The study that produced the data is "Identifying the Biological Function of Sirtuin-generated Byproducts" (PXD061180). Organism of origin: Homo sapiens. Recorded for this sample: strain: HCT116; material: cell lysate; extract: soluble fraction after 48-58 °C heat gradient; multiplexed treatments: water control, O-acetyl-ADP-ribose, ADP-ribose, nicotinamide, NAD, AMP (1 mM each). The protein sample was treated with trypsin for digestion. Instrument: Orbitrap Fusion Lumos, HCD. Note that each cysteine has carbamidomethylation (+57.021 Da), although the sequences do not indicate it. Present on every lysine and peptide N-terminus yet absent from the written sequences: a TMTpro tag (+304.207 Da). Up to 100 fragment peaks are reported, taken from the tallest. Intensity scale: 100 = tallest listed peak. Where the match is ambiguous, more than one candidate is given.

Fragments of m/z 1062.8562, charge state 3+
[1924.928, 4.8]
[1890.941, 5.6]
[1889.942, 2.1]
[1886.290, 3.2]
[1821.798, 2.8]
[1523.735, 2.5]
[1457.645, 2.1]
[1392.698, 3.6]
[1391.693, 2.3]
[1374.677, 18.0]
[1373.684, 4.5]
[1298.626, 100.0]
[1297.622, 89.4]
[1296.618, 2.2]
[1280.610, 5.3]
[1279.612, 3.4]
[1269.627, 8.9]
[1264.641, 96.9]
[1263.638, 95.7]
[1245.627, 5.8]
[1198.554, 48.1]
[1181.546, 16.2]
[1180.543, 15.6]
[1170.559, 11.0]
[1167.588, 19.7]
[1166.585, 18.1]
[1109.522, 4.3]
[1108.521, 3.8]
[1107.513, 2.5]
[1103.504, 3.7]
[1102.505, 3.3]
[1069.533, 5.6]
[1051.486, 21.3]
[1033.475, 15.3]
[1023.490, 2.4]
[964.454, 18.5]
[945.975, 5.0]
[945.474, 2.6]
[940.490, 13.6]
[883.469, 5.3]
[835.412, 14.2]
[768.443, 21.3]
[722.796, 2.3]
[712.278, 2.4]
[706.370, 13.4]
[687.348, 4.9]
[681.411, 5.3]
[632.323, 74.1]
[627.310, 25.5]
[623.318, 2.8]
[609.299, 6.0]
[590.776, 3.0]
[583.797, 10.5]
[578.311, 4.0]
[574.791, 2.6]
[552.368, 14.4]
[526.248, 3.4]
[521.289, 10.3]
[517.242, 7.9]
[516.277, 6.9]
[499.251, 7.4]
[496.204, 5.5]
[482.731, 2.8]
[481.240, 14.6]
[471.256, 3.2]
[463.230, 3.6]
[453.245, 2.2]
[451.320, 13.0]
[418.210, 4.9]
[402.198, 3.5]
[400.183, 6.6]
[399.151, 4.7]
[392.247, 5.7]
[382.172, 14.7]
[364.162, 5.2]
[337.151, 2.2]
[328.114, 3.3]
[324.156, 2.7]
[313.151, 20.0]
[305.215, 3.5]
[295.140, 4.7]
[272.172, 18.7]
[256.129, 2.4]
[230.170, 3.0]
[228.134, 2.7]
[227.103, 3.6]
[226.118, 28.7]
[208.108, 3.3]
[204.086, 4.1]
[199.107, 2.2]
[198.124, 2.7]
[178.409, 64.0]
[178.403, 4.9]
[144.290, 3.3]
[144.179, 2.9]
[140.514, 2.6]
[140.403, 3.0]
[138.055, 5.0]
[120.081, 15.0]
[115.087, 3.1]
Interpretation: SEGQEESFVPQSSVQPPEGDSETK
Match confidence: 0.99
Modified residues: only the fixed ones; Calculated mass: 3185.5497 Da; Explained intensity: 80%; Bond coverage: 19 of 23; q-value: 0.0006; Protein's organism: Homo sapiens
Peak assignments: 120.081 -> imm. F, 198.124 -> int PQ-CO, 199.107 -> int PE-CO, 226.118 -> int PQ, 227.103 -> int PE, 228.134 -> int VQ, 295.140 -> int PQS-H2O, 305.215 -> tag ion, 313.151 -> int PQS, 324.156 -> int PPE, 392.247 -> b1+, 399.151 -> int PEGD, 400.183 -> int PQSS, 402.198 -> int QSSV, 451.320 -> y1+, 496.204 -> int PPEGD, 499.251 -> int PQSSV, 521.289 -> b2+, 552.368 -> y2+, 574.791 -> y8-H2O++, 578.311 -> b3+, 583.797 -> y8++, 623.318 -> y9-H2O++, 627.310 -> int PQSSVQ, 632.323 -> y9++, 681.411 -> y3+, 687.348 -> y10-H2O++, 706.370 -> b4+, 768.443 -> y4+, 835.412 -> b5+, 883.469 -> y5+, 940.490 -> y6+, 945.474 -> y15++, 945.975 -> y15++ isotope, 964.454 -> b6+, 1023.490 -> a7+, 1033.475 -> b7-H2O+, 1051.486 -> b7+, 1069.533 -> y7+, 1166.585 -> y8+, 1167.588 -> y8+ isotope, 1170.559 -> a8+, 1180.543 -> b8-H2O+, 1181.546 -> b8-H2O+ isotope, 1198.554 -> b8+, 1245.627 -> y9-H2O+, 1263.638 -> y9+, 1264.641 -> y9+ isotope, 1269.627 -> a9+, 1279.612 -> b9-H2O+, 1280.610 -> b9-H2O+ isotope, 1296.618 -> y21-NH3++, 1297.622 -> b9+, 1298.626 -> b9+ isotope, 1373.684 -> y10-H2O+, 1374.677 -> y10-NH3+, 1391.693 -> y10+, 1392.698 -> y10+ isotope, 1889.942 -> y15+